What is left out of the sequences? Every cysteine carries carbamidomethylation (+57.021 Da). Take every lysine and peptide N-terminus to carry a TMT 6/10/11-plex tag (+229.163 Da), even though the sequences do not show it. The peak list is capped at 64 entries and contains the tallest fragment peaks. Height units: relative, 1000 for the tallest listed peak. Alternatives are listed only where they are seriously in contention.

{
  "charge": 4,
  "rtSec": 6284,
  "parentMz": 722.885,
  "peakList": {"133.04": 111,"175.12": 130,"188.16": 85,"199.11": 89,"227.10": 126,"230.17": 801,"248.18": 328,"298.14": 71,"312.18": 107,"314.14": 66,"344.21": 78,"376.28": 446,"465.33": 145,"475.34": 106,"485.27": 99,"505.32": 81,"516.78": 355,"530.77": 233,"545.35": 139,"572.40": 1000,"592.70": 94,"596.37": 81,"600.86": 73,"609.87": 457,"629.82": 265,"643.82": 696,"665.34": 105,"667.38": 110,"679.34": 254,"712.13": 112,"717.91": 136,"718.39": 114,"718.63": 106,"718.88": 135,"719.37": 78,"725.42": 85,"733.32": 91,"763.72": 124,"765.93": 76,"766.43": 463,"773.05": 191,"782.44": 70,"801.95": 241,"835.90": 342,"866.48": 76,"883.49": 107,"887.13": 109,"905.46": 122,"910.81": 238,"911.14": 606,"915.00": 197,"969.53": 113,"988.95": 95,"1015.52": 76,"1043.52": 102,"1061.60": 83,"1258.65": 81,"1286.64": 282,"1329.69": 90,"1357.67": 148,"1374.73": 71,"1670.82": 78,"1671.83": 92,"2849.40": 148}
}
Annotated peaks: 376.28 -> y1, 475.34 -> y2, 572.40 -> y3, 465.33 -> y4^2, 545.35 -> y5^2, 609.87 -> y6^2, 667.38 -> y7^2, 717.91 -> y8^2, 766.43 -> y9^2, 801.95 -> y10^2, 866.48 -> y11^2, 915.00 -> y12^2, 344.21 -> b1, 530.77 -> b7^2, 1286.64 -> b9, 643.82 -> b9^2, 1357.67 -> b10, 679.34 -> b10^2, 835.90 -> b13^2, 773.05 -> b16^3, 600.86 -> y6-H2O^2, 596.37 -> b3-NH3, 725.42 -> b4-NH3, 782.44 -> b5-NH3, 883.49 -> b6-NH3, 1043.52 -> b7-NH3, 1258.65 -> a9, 718.39 -> prec-H2O^4, 718.63 -> prec-NH3^4, 199.11 -> internal-PT, 227.10 -> internal-PE, 298.14 -> internal-PEA, 314.14 -> internal-PTD, 133.04 -> immonium C(cam), 230.17 -> tag ion, 718.88 -> prec-NH3^4 iso1
Leading candidate: NLREGTCPEAPTDECKPVK
Certainty: 99%
Theoretical neutral mass: 2887.5140 Da
Share of listed intensity explained: 66%
Neutral mass: 2887.511 Da
Stretches of unproven order: L2-C7

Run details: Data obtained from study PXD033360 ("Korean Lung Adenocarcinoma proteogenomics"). Organism: Homo sapiens. The sample: material: lung tissue; clinical group: never-smoker lung adenocarcinoma without EGFR or ALK alteration; extract: tryptic peptides, high-pH reversed-phase fraction, global proteome; fraction: 9. Protein cleavage by trypsin. Tandem mass spectra were obtained on Q Exactive by means of HCD fragmentation.